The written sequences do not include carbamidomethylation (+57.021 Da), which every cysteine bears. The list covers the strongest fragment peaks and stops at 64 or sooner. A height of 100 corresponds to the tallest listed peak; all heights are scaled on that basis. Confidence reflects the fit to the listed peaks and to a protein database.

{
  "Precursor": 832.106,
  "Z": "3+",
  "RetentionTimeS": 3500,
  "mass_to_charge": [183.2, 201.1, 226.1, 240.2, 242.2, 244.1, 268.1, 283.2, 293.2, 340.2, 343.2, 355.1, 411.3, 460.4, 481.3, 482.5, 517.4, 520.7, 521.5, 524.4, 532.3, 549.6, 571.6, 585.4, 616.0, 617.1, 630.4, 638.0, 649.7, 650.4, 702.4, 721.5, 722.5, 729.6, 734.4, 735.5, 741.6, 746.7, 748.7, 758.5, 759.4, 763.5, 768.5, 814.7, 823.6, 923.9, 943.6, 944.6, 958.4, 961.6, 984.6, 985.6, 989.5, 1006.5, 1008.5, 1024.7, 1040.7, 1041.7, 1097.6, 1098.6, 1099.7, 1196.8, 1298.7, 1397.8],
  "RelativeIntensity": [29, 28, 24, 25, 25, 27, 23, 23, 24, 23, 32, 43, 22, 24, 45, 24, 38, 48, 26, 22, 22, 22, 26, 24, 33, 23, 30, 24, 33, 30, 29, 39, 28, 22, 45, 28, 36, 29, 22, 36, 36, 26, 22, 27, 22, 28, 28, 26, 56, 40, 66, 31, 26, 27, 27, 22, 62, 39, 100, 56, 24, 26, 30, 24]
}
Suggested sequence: KKGMEFPSTYEVGPGQQLGSILK 99%
Molecular formula: C112H180N28O34S
Theoretical neutral mass: 2493.2937 Da
Bond coverage: 11 of 22
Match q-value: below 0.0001
Protein match: Malonyl-CoA-acyl carrier protein transacylase, mitochondrial (Mcat, Q8R3F5)
Protein positions: 335-357
Protein's organism: Mus musculus
Observed mass: 2493.296 Da
Labelled peaks: b2-NH3 at 240.2 | y2-H2O at 242.2 | y4 at 460.4 | y5 at 517.4 | y11²⁺ at 549.6 | b10²⁺ at 585.4 | y6 at 630.4 | b11²⁺ at 649.7 | b6 at 721.5 | y7 at 758.5 | b17-H2O²⁺ at 923.9 | y9 at 943.6 | b18²⁺ or b9-NH3 at 989.5 | b9 at 1006.5 | y10 at 1040.7 | y10 iso1 at 1041.7 | y11 at 1097.6 | y11 iso1 at 1098.6 | y12 at 1196.8 | b11 at 1298.7 | b12 at 1397.8

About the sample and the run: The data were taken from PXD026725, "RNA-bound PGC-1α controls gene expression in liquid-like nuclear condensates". The sample originates from Mus musculus. Digestion: trypsin. MS2 resolution: low (0.5 m/z tolerance).